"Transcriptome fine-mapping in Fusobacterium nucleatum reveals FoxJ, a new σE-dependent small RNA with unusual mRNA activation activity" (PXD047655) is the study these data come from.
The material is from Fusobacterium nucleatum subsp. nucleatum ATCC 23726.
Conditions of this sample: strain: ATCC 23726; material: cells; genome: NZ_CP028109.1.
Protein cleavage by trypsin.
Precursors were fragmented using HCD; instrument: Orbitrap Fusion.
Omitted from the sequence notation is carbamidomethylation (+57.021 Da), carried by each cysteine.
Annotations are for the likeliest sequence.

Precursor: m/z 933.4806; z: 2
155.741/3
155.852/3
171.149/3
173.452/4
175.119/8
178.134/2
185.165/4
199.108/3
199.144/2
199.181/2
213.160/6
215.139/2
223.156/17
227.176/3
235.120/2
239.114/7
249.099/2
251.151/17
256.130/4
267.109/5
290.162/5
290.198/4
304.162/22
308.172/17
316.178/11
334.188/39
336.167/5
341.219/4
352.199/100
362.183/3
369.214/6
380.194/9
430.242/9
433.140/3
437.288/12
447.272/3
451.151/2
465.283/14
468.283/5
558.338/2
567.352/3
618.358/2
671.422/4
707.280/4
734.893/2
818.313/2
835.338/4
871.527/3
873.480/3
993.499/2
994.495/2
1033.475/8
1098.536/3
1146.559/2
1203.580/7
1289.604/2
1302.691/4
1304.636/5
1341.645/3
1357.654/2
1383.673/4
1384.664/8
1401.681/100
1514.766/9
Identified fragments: y1 +R 175.119 | y2 +E 304.162 | y5 +CQD 707.280 | y6 +Q 835.338 | y8 +VV 1033.475 | y9 +I 1146.559 | y10 +G 1203.580 | y11 +T 1304.636 | y12 +P 1401.681 | y13 +L 1514.766 | b2 +IT 215.139 | b3 +H 352.199 | b4 +L 465.283 | y6-NH3 818.313 | y12-H2O 1383.673 | y12-NH3 1384.664 | b3-H2O 334.188 | b4-H2O 447.272 | b12-NH3 1302.691 | a4 437.288 | internal-VV-CO 171.149 | internal-IV-CO 185.165 | internal-PT 199.108 | internal-VV 199.144 | internal-IV 213.160 | internal-HL-CO 223.156 | internal-TH 239.114 | internal-HL 251.151 | internal-PTG 256.130 | internal-LPTG 369.214 | internal-PTGIV 468.283 | internal-PTGIVV 567.352
Candidate sequences: {"ITHLPTGIVVQCQDER": "99%"}
Molecular formula: C79H132N24O26S
Calculated monoisotopic mass: 1864.9465 Da
Mass error: +0.1 ppm
Bonds covered: 11 of 15
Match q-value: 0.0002
Protein match: Peptide chain release factor 1 (prfA, Q8R5W0)
Protein's organism: Fusobacterium nucleatum
Measured neutral mass: 1864.947 Da
Order not fixed by the main ion series: I1-T2, C12-D14